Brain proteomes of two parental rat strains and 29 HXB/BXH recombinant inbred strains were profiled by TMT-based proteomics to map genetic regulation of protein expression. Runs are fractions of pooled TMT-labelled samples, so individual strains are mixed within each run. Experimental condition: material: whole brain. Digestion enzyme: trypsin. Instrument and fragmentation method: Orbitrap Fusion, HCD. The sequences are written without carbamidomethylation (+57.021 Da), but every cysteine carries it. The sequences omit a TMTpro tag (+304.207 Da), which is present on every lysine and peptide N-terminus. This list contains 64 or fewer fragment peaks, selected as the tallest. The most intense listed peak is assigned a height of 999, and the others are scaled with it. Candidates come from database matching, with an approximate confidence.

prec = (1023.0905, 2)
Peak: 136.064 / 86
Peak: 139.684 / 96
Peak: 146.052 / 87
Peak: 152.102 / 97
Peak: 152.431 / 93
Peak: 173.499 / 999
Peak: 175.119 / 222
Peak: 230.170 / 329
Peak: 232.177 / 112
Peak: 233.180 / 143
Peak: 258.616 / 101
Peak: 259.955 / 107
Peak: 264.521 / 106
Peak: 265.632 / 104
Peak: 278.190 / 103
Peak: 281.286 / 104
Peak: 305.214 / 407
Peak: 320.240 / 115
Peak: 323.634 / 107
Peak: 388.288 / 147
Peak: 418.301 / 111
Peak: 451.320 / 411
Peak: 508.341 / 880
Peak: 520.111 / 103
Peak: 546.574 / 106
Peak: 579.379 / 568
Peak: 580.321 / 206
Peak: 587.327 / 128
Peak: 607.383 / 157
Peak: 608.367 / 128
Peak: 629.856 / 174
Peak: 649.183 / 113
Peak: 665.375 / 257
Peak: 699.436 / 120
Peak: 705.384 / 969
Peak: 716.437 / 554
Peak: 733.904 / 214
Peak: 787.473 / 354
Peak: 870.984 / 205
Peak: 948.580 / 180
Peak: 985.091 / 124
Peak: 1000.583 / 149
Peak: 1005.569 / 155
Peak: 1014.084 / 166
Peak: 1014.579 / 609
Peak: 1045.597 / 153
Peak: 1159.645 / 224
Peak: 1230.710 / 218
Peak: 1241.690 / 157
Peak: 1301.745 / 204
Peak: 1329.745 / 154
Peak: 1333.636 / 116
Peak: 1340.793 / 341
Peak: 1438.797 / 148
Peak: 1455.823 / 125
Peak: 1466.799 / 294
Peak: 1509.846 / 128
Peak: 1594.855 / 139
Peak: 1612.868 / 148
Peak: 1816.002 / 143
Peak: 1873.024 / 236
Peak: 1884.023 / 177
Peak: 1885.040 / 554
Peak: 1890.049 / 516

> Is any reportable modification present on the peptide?
No.

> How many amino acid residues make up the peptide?
It contains 13 residues.

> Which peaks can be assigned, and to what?
451.320: y1
508.341: y2
579.379: y3
716.437: y4
787.473: y5
1000.583: y7
1340.793: y10
1455.823: y11
705.384: b3
1045.597: b6
1159.645: b7
580.321: b7 2+
629.856: b8 2+
1329.745: b9
665.375: b9 2+
1466.799: b10
733.904: b10 2+
1594.855: b12
1438.797: y11-NH3
1241.690: b8-NH3
1301.745: a9
1014.084: prec-H2O 2+
1014.579: prec-NH3 2+
305.214: whole tag

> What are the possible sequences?
1. REDLLNNVAHAGK | firm